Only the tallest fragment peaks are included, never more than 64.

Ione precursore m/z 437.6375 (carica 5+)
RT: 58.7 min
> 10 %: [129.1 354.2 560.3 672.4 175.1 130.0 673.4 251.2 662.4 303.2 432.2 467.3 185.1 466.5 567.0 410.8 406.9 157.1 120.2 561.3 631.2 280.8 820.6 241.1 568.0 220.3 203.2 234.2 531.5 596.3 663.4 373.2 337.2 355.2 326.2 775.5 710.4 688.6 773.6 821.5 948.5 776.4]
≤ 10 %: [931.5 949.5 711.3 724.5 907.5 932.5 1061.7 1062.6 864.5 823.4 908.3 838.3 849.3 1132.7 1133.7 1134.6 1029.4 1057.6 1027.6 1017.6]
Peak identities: y1 +R (175.1), y2 +Q (303.2), y3 +E (432.2), y4 +K (560.3), y4^2+ (280.8), y5 +L (673.4), y6 +F (820.6), y6^2+ (410.8), y7 +Q (948.5), y8 +L (1061.7), y8^2+ (531.5), y9 +A (1132.7), y9^2+ (567.0), y10^2+ +K (631.2), y11^2+ +D (688.6), b2 +IH (251.2), b3 +C (354.2), b4 +L (467.3), b5 +E (596.3), b6 +N (710.4), y1-H2O (157.1), y7-NH3 (931.5), a3 (326.2), b4^2+ or b2-NH3 (234.2), y5^2+ or b3-NH3 (337.2), Imm-F (120.2), b3 iso1 (355.2), y4 iso1 (561.3), b6 iso1 (711.3), y6 iso1 (821.5), y7 iso1 (949.5), y9 iso1 (1133.7)
Matches:
#1 IHCLENVDKALQFLKEQR | firm, 99%
Modified residues: none | Formula: C96H158N28O28S | Precursor mass error: -0.5 ppm | Intensity explained: 60% | Bond coverage: 16 of 17 | Neutral mass: 2183.151 Da | Stretches of unproven order: I1-H2

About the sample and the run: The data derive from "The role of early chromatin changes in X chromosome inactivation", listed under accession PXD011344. Species of origin: Mus musculus. Recorded for this sample: strain: TX1072 female embryonic stem cell line or derived clone; material: embryonic stem cell nuclear extract; extract: anti-FLAG immunoprecipitation, on-bead digest. The digestion used trypsin. Mass spectrometer Orbitrap Fusion, fragmentation HCD. Expect fragment mass errors of up to 0.5 m/z.